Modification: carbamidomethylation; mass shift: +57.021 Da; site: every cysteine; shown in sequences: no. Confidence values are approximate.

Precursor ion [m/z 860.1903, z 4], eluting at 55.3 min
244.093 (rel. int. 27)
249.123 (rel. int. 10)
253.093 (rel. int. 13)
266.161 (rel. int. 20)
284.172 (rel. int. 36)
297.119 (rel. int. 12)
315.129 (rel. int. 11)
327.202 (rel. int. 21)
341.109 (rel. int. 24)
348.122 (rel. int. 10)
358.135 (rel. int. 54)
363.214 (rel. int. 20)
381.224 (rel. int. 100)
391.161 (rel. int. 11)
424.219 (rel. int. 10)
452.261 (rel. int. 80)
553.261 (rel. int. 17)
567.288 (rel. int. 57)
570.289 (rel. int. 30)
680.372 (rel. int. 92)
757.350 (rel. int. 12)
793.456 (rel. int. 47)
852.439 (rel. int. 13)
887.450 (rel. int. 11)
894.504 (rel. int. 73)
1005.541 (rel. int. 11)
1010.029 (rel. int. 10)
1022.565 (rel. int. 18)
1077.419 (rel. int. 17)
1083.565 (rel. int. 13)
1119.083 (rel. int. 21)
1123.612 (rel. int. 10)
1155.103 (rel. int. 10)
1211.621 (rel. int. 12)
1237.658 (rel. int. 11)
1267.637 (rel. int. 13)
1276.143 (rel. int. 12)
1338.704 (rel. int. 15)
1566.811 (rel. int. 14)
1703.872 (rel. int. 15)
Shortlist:
- VINNEFGIENAAFTTIHDLTNTQTILDAPHK	99%
Modified residues: none | Formula: C152H237N41O50 | Precursor mass error: +1.7 ppm | Cleavages seen: 20 of 30 | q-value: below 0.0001 | Species: Aliivibrio salmonicida | Precursor neutral mass: 3436.732 Da | Order taken from the database: V1-N3, N4-E5, F6-I8, N10-A11, T14-I16, D18-L19, H30-K31
Annotation: 244.09 [NE internal] | 249.12 [FT internal] | 253.09 [HD internal] | 266.16 [y2-H2O] | 284.17 [y2] | 297.12 [ENA-H2O internal] | 315.13 [ENA internal] | 327.20 [b3] | 358.14 [NNE internal] | 363.21 [y3-H2O] | 381.22 [y3] | 391.16 [NEF internal] | 424.22 [b4-NH3] | 452.26 [y4] | 553.26 [b5-NH3] | 567.29 [y5] | 570.29 [b5] | 680.37 [y6] | 757.35 [b7-NH3] | 793.46 [y7] | 852.44 [y15++] | 894.50 [y8] | 1005.54 [y9-NH3] | 1010.03 [y18++] | 1022.57 [y9] | 1083.57 [y19++] | 1119.08 [y20++] | 1123.61 [y10] | 1211.62 [y22++] | 1237.66 [y11] | 1267.64 [y23-NH3++] | 1276.14 [y23++] | 1338.70 [y12] | 1566.81 [y14] | 1703.87 [y15]

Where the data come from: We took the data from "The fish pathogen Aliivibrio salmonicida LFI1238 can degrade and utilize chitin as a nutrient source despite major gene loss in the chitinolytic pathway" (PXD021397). Sample from Aliivibrio salmonicida LFI1238. Conditions of this sample: strain: LFI1238; medium: minimal medium with 1% beta-chitin as sole carbon source; time: mid-exponential phase. Enzymatic digestion was performed using trypsin. The peptide ions were fragmented by HCD; the mass spectrometer was Q Exactive.